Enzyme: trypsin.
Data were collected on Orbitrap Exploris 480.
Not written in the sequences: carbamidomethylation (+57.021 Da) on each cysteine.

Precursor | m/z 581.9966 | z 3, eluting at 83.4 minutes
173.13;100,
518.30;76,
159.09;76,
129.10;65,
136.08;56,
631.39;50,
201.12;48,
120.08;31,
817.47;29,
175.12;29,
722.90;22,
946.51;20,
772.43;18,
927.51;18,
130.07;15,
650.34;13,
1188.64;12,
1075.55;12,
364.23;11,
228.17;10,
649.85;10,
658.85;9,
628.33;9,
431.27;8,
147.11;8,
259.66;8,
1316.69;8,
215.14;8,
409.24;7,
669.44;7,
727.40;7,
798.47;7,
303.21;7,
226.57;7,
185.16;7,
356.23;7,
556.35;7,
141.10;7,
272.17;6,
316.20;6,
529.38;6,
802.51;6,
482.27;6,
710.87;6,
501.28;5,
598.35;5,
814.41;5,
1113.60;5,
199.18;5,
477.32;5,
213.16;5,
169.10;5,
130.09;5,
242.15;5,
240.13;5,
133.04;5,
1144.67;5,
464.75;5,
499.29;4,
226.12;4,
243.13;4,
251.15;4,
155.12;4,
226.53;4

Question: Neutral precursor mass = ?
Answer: 1742.968 Da = 3 × (m/z − 1.00728).

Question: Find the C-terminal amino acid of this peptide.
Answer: That is arginine (R).

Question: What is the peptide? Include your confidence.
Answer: {"SIVKQLEEWLSQKR": "almost certain"}

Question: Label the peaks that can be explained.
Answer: a2 = 173.13; y4 = 518.30; immonium W = 159.09; y5 = 631.39; b2 = 201.12; y6 = 817.47; y1 = 175.12; y11++ = 722.90; y7 = 946.51; y12++ = 772.43; b8 = 927.51; y10-NH3++ = 650.34; y9 = 1188.64; y8 = 1075.55; internal VK = 228.17; y10-H2O++ = 649.85; y10++ = 658.85; y3 = 431.27; y4++ = 259.66; y10 = 1316.69; internal LE-CO = 215.14; y6++ = 409.24; b7 = 798.47; y2 = 303.21; internal IV-CO = 185.16; internal VKQ = 356.23; b5 = 556.35; y5++ = 316.20; y4-NH3 = 501.28; b9 = 1113.60; internal IV = 213.16; internal QL = 242.15; y7-H2O++ = 464.75; internal KQLE = 499.29; internal LE = 243.13

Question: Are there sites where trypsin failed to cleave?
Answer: 2, on the C-terminal side of K4 and K13.

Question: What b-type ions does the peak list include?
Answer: b2, b5, b7, b8 and b9.

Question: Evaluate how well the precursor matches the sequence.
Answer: The error is 0.0 ppm, given a calculated m/z of 581.9966.

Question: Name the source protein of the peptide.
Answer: DUF4912 domain-containing protein (Ferpe_1205, H9UCQ0), residues 2 to 15.